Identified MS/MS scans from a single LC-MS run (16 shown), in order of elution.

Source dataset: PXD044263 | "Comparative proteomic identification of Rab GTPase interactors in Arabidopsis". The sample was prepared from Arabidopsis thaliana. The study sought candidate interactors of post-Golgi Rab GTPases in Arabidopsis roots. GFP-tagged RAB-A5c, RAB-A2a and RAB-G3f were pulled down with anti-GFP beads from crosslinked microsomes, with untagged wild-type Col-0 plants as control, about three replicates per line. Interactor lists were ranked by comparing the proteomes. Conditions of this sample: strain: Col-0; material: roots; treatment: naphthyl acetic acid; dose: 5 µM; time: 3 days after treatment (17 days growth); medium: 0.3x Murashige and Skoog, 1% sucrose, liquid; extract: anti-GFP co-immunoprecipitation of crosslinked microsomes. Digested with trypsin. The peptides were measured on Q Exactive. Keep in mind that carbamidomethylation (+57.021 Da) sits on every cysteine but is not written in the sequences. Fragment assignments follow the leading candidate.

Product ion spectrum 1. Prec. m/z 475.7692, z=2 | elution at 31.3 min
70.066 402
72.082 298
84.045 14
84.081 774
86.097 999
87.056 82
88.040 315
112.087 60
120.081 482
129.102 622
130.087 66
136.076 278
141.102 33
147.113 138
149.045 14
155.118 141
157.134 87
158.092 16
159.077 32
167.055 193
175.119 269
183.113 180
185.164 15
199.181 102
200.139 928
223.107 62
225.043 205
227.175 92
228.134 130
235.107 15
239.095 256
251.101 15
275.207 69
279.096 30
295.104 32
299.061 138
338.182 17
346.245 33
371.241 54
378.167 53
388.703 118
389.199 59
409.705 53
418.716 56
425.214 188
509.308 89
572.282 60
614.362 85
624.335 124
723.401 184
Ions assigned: 147.113 = y1+ | 275.207 = y2+ | 346.245 = y3+ | 509.308 = y4+ | 624.335 = y5+ | 723.401 = y6+ | 228.134 = b2+ | 129.102 = y1-H2O+ | 130.087 = y1-NH3+ | 87.056 = a1+ | 200.139 = a2+ | 378.167 = int(VDY) | 72.082 = immonium V | 84.081 = immonium K-NH3 | 86.097 = immonium L/I | 88.040 = immonium D | 136.076 = immonium Y
Leading candidate: NLVDYAKK
Conf.: high
Molecular formula: C43H71N11O13
Matched intensity: 59%

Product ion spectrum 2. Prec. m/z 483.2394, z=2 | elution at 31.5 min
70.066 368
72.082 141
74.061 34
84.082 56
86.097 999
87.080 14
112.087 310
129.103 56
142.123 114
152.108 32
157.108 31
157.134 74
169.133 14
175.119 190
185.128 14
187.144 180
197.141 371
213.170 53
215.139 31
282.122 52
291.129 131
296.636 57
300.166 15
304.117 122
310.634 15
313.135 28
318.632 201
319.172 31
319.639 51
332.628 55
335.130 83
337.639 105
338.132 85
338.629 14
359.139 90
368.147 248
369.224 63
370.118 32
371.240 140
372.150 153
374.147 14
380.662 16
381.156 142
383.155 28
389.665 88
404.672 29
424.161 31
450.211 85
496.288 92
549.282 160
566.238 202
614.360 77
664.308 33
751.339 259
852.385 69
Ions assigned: 175.119 = y1+ | 319.172 = y3+ | 450.211 = y4+ | 549.282 = y5+ | 664.308 = y6+ | 751.339 = y7+ | 852.385 = y8+ | 215.139 = b2+ | 157.108 = y1-H2O+ | 187.144 = a2+ | 304.117 = int(TSD) | 72.082 = immonium V | 74.061 = immonium T | 86.097 = immonium L/I | 112.087 = immonium R-NH3
Leading candidate: LTSDVMGSR
Conf.: high
Molecular formula: C38H68N12O15S
Matched intensity: 43%

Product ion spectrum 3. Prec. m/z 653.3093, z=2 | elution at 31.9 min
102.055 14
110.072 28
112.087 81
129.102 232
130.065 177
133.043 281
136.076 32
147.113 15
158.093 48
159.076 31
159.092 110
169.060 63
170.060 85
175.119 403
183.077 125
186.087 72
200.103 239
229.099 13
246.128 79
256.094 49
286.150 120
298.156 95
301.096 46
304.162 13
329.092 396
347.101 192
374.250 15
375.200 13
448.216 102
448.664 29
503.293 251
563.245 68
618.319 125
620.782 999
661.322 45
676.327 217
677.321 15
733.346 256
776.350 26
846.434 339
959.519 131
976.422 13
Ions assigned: 147.113 = y1+ | 374.250 = y3+ | 503.293 = y4+ | 618.319 = y5+ | 733.346 = y6+ | 846.434 = y7+ | 959.519 = y8+ | 347.101 = b3+ | 129.102 = y1-H2O+ | 169.060 = b2-H2O+ | 329.092 = b3-H2O+ | 102.055 = a1+ | 159.076 = a2+ | 112.087 = immonium R-NH3 | 133.043 = immonium C(cam)
Leading candidate: EGCLLDDERAK
Conf.: high
Molecular formula: C52H88N16O21S
Matched intensity: 43%

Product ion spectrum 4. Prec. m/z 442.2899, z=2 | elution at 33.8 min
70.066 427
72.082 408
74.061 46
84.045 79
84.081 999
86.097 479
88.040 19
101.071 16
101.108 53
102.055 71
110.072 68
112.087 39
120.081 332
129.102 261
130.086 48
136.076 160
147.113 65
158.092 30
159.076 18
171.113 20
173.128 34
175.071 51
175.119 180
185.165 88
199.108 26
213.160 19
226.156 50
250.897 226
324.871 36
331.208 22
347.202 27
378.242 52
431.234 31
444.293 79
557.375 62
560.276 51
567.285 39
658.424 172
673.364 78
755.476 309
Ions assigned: 175.119 = y1+ | 331.208 = y3+ | 444.293 = y4+ | 557.375 = y5+ | 658.424 = y6+ | 755.476 = y7+ | 378.242 = y7++ | 226.156 = b2+ | 158.092 = y1-NH3+ | 101.108 = a1+ | 171.113 = int(LG) | 199.108 = int(PT) | 70.066 = immonium P | 72.082 = immonium V | 74.061 = immonium T | 84.081 = immonium K-NH3 | 86.097 = immonium L/I | 112.087 = immonium R-NH3
Leading candidate: KPTILGVR
Conf.: high
Molecular formula: C40H74N12O10
Matched intensity: 66%

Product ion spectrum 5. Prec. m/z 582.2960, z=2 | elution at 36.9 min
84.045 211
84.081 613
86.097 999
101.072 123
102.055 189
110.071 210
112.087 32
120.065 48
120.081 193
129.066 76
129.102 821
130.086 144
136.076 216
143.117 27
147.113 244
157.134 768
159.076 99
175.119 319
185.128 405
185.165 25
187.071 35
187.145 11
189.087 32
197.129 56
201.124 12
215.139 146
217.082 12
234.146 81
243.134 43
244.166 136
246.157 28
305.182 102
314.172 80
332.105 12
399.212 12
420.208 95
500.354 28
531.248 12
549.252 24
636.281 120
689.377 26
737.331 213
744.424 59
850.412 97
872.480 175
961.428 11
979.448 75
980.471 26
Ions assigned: 147.113 = y1+ | 234.146 = y2+ | 305.182 = y3+ | 420.208 = y4+ | 549.252 = y5+ | 636.281 = y6+ | 737.331 = y7+ | 850.412 = y8+ | 979.448 = y9+ | 185.128 = b2+ | 314.172 = b3+ | 129.102 = y1-H2O+ | 130.086 = y1-NH3+ | 157.134 = a2+ | 159.076 = int(AS) | 187.071 = int(DA) | 187.145 = int(LT-CO) | 189.087 = int(TS) | 197.129 = int(LT-H2O) | 215.139 = int(LT) | 217.082 = int(SE) | 243.134 = int(LE) | 84.045 = immonium E-H2O | 84.081 = immonium K-NH3 | 86.097 = immonium L/I | 102.055 = immonium E
Leading candidate: ALELTSEDASK
Conf.: high
Molecular formula: C48H82N12O21
Matched intensity: 76%

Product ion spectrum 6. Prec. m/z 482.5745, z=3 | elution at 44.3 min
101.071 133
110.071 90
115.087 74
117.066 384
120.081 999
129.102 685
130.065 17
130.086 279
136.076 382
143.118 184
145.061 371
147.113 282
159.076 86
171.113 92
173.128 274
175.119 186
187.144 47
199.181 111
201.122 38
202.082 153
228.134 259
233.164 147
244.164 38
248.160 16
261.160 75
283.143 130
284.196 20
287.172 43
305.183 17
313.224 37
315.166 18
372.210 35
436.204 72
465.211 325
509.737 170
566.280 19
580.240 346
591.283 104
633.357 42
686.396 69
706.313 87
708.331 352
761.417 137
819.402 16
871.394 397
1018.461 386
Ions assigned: 147.113 = y1+ | 248.160 = y2+ | 305.183 = y3+ | 465.211 = y4+ | 580.240 = y5+ | 708.331 = y6+ | 871.394 = y7+ | 436.204 = y7++ | 1018.461 = y8+ | 509.737 = y8++ | 566.280 = y9++ | 145.061 = b2+ | 202.082 = b3+ | 315.166 = b4+ | 129.102 = y1-H2O+ | 130.086 = y1-NH3+ | 287.172 = y3-H2O+ | 117.066 = a2+ | 143.118 = int(GL-CO) | 159.076 = int(GT) | 171.113 = int(GL) | 228.134 = int(GGL) | 233.164 = int(IF-CO) | 261.160 = int(IF) | 284.196 = int(GLI) | 120.081 = immonium F | 136.076 = immonium Y
Leading candidate: SGGLIFYKDCGTK
Conf.: high
Molecular formula: C64H100N16O20S
Matched intensity: 80%

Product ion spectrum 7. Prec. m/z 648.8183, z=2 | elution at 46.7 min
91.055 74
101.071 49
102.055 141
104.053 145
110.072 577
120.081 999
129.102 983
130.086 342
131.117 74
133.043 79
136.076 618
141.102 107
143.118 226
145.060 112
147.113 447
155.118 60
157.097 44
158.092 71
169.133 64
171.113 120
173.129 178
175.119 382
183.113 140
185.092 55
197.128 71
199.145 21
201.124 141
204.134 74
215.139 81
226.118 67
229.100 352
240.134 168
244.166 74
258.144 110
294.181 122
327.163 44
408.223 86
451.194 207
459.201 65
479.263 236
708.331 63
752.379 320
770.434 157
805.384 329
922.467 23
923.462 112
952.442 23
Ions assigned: 147.113 = y1+ | 204.134 = y2+ | 451.194 = y4+ | 708.331 = y7+ | 805.384 = y8+ | 952.442 = y9+ | 201.124 = b2+ | 258.144 = b3+ | 129.102 = y1-H2O+ | 130.086 = y1-NH3+ | 183.113 = b2-H2O+ | 240.134 = b3-H2O+ | 327.163 = b4-H2O+ | 173.129 = a2+ | 120.081 = immonium F | 133.043 = immonium C(cam)
Leading candidate: LSGSFPSGICSGK
Conf.: high
Molecular formula: C55H89N15O19S
Matched intensity: 48%

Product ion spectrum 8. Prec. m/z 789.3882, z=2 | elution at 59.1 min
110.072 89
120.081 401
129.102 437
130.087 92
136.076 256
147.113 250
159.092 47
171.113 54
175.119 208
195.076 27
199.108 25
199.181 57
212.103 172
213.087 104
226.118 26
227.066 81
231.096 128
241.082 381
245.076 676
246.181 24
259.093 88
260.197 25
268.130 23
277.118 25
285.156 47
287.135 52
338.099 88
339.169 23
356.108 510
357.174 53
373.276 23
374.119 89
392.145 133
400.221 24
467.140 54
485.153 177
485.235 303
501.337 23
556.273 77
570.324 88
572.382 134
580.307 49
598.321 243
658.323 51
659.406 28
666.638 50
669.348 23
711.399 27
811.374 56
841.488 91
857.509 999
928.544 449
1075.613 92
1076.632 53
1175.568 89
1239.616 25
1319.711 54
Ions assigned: 147.113 = y1+ | 260.197 = y2+ | 373.276 = y3+ | 501.337 = y4+ | 572.382 = y5+ | 659.406 = y6+ | 857.509 = y8+ | 928.544 = y9+ | 1075.613 = y10+ | 259.093 = b2+ | 374.119 = b3+ | 129.102 = y1-H2O+ | 130.087 = y1-NH3+ | 241.082 = b2-H2O+ | 356.108 = b3-H2O+ | 485.153 = b4-H2O+ | 231.096 = a2+ | 171.113 = int(PT-CO) | 199.108 = int(PT) | 227.066 = int(ED-H2O) | 245.076 = int(ED) | 277.118 = int(EF) | 287.135 = int(SAQ) | 357.174 = int(APTS) | 392.145 = int(DEF) | 400.221 = int(SAQL) | 485.235 = int(PTSAQ) | 598.321 = int(PTSAQL) | 120.081 = immonium F
Leading candidate: EEDEFAPTSAQLLK
Conf.: high
Molecular formula: C69H108N16O26
Matched intensity: 75%

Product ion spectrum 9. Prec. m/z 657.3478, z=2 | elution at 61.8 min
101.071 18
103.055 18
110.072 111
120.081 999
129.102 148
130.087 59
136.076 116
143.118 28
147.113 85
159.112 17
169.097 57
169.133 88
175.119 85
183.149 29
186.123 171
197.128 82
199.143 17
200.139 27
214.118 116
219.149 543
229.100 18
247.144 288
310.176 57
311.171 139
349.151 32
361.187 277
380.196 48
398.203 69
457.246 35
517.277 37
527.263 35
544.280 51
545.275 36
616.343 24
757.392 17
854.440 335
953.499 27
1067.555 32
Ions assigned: 147.113 = y1+ | 310.176 = y2+ | 457.246 = y3+ | 544.280 = y4+ | 757.392 = y6+ | 854.440 = y7+ | 953.499 = y8+ | 1067.555 = y9+ | 247.144 = b2+ | 361.187 = b3+ | 129.102 = y1-H2O+ | 130.087 = y1-NH3+ | 219.149 = a2+ | 169.133 = int(VP-CO) | 186.123 = int(VN-CO) | 197.128 = int(VP) | 214.118 = int(VN) | 311.171 = int(NVP) | 349.151 = int(NSF) | 398.203 = int(PVNS) | 545.275 = int(PVNSF) | 120.081 = immonium F | 136.076 = immonium Y
Leading candidate: FVNVPVNSFYK
Conf.: high
Molecular formula: C64H92N14O16
Matched intensity: 87%

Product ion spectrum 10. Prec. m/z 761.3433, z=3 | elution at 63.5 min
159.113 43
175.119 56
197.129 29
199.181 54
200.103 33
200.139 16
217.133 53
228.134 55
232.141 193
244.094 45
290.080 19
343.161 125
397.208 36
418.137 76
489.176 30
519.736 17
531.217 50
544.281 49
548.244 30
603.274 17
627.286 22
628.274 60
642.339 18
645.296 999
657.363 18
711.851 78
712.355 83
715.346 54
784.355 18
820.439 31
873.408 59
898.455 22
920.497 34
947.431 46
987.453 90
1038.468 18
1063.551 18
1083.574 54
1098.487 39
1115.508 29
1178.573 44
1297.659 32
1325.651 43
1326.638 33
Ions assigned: 175.119 = y1+ | 232.141 = y2+ | 548.244 = y5+ | 645.296 = y6+ | 873.408 = y8+ | 987.453 = y9+ | 1115.508 = y10+ | 715.346 = b6+ | 531.217 = y5-NH3+ | 628.274 = y6-NH3+ | 1098.487 = y10-NH3+ | 627.286 = b5-NH3+ | 947.431 = b8-H2O+ | 199.181 = a2+ | 200.103 = int(QA) | 200.139 = int(NL-CO) | 228.134 = int(NL) | 290.080 = int(CE) | 343.161 = int(NLD) | 418.137 = int(CEQ) | 489.176 = int(CEQA)
Leading candidate: ILCEQAYSMAQNLDPNSDGR
Conf.: fairly high
Molecular formula: C93H148N28O35S2
Matched intensity: 72%

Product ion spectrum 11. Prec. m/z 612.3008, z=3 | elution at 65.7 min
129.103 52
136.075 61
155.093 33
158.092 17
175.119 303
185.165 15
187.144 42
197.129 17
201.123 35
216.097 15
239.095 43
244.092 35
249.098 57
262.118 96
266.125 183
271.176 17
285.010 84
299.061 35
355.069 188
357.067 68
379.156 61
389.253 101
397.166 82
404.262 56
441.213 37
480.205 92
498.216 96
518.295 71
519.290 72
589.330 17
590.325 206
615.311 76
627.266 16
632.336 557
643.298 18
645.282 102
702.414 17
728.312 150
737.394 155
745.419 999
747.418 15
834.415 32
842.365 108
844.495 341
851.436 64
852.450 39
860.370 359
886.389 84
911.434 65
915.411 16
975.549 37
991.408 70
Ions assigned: 175.119 = y1+ | 389.253 = y3+ | 518.295 = y4+ | 632.336 = y5+ | 745.419 = y6+ | 844.495 = y7+ | 975.549 = y8+ | 266.125 = b2+ | 397.166 = b3+ | 498.216 = b4+ | 645.282 = b5+ | 860.370 = b7+ | 991.408 = b8+ | 158.092 = y1-NH3+ | 271.176 = y2-NH3+ | 615.311 = y5-NH3+ | 249.098 = b2-NH3+ | 379.156 = b3-H2O+ | 480.205 = b4-H2O+ | 627.266 = b5-H2O+ | 728.312 = b6-H2O+ | 842.365 = b7-H2O+ | 216.097 = int(TN) | 244.092 = int(NE)
Leading candidate: HQMTFTNMVINETLR
Conf.: high
Molecular formula: C78H127N23O24S2
Matched intensity: 70%

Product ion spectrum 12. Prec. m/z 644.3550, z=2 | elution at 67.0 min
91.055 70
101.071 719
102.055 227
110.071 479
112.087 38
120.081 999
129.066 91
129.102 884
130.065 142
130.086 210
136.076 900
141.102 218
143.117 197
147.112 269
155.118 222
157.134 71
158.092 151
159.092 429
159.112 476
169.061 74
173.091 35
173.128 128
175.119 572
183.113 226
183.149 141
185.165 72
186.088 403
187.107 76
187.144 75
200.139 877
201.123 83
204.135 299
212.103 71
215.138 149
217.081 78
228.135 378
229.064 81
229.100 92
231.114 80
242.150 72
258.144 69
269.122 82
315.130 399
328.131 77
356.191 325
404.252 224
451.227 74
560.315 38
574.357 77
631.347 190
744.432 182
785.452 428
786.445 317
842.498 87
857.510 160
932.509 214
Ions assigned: 147.112 = y1+ | 204.135 = y2+ | 404.252 = y4+ | 574.357 = y6+ | 785.452 = y8+ | 932.509 = y9+ | 228.135 = b2+ | 356.191 = b3+ | 129.102 = y1-H2O+ | 130.086 = y1-NH3+ | 187.107 = y2-NH3+ | 200.139 = a2+ | 258.144 = int(GLS) | 269.122 = int(PNG) | 101.071 = immonium Q | 120.081 = immonium F
Leading candidate: NLQFPNGLSLGK
Conf.: high
Molecular formula: C58H94N16O17
Matched intensity: 44%

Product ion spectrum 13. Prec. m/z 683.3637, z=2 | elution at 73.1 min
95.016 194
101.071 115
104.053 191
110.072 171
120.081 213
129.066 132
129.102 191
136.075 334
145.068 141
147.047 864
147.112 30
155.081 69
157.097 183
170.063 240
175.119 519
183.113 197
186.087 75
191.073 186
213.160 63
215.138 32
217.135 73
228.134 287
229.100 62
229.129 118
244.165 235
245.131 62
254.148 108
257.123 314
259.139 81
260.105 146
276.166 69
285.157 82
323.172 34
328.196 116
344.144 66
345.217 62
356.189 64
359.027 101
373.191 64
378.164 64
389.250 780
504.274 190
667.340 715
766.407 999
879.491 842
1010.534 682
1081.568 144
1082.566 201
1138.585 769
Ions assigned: 175.119 = y1+ | 276.166 = y2+ | 389.250 = y3+ | 504.274 = y4+ | 667.340 = y5+ | 766.407 = y6+ | 879.491 = y7+ | 1010.534 = y8+ | 1081.568 = y9+ | 1138.585 = y10+ | 129.066 = b2+ | 228.134 = b3+ | 285.157 = b4+ | 356.189 = b5+ | 259.139 = y2-NH3+ | 101.071 = a2+ | 328.196 = a5+ | 129.102 = int(VG-CO) | 157.097 = int(VG) | 213.160 = int(LV) | 215.138 = int(IT) | 217.135 = int(ML-CO) | 245.131 = int(ML) | 260.105 = int(GAM) | 373.191 = int(GAML) | 378.164 = int(VYD) | 104.053 = immonium M | 136.075 = immonium Y
Leading candidate: GAVGAMLVYDITR
Conf.: high
Molecular formula: C60H100N16O18S
Matched intensity: 68%

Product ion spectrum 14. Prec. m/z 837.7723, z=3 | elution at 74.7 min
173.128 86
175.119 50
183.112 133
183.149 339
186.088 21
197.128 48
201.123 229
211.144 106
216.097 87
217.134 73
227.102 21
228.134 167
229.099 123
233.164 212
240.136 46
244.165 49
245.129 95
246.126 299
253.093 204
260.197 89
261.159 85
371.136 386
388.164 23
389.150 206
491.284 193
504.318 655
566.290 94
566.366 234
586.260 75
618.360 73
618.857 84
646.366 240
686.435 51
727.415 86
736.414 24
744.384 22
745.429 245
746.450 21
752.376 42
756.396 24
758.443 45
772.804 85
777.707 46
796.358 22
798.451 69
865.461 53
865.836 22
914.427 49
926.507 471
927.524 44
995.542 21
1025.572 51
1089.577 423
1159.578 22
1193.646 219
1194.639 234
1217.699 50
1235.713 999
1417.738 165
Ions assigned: 491.284 = y5+ | 727.415 = y7+ | 798.451 = y8+ | 926.507 = y9+ | 1025.572 = y10+ | 1235.713 = y12+ | 618.360 = y12++ | 389.150 = b3+ | 1217.699 = y12-H2O+ | 371.136 = b3-H2O+ | 201.123 = a2+ | 388.164 = int(CIN) | 646.366 = int(PIVQAH) | 618.857 = y12++ isotope
Leading candidate: EVCINFANAGTVPIVQAHVSLSGK
Conf.: fairly high
Molecular formula: C110H179N31O34S
Matched intensity: 37%

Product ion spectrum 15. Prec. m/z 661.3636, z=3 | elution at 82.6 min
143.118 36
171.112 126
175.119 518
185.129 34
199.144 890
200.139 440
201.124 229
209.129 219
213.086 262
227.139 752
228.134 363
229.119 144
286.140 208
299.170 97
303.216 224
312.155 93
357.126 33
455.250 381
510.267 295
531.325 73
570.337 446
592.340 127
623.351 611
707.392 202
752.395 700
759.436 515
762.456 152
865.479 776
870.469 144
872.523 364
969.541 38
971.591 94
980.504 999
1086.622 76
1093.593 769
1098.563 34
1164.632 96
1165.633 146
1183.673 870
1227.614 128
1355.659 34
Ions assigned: 175.119 = y1+ | 303.216 = y2+ | 531.325 = y4+ | 759.436 = y6+ | 872.523 = y7+ | 971.591 = y8+ | 1086.622 = y9+ | 1183.673 = y10+ | 592.340 = y10++ | 171.112 = b2+ | 143.118 = a2+ | 286.140 = int(GLD) | 312.155 = int(PDV)
Leading candidate: LGTEGLDLPDVLVEVEKR
Conf.: high
Molecular formula: C87H148N22O30
Matched intensity: 26%

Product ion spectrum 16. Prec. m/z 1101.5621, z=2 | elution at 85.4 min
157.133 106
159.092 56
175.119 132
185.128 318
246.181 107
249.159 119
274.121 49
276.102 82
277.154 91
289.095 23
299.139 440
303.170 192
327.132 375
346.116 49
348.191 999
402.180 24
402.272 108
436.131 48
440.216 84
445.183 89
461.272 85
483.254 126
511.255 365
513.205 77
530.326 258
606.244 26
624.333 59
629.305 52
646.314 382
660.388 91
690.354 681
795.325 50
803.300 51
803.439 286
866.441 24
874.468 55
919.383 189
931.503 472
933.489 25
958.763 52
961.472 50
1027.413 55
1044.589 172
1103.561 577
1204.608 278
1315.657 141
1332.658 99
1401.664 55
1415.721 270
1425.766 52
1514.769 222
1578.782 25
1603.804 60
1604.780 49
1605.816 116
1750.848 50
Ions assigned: 246.181 = y2+ | 402.272 = y4+ | 530.326 = y6+ | 690.354 = y7+ | 803.439 = y8+ | 874.468 = y9+ | 931.503 = y10+ | 1044.589 = y11+ | 1204.608 = y12+ | 1332.658 = y13+ | 1578.782 = y15+ | 185.128 = b2+ | 348.191 = b3+ | 511.255 = b4+ | 624.333 = b5+ | 1315.657 = y13-NH3+ | 1514.769 = y15-CH4SO+ | 157.133 = a2+ | 249.159 = int(LY-CO) | 274.121 = int(CL) | 276.102 = int(M(ox)Q) | 277.154 = int(LY) | 289.095 = int(QC) | 299.139 = int(YY-CO) | 327.132 = int(YY) | 346.116 = int(CGAG) | 402.180 = int(QCL) | 436.131 = int(M(ox)QC) | 440.216 = int(LYY)
Leading candidate: ALYYIVM(ox)QCLGAICGAGVVK
Conf.: high
Molecular formula: C98H160N24O27S3
Matched intensity: 67%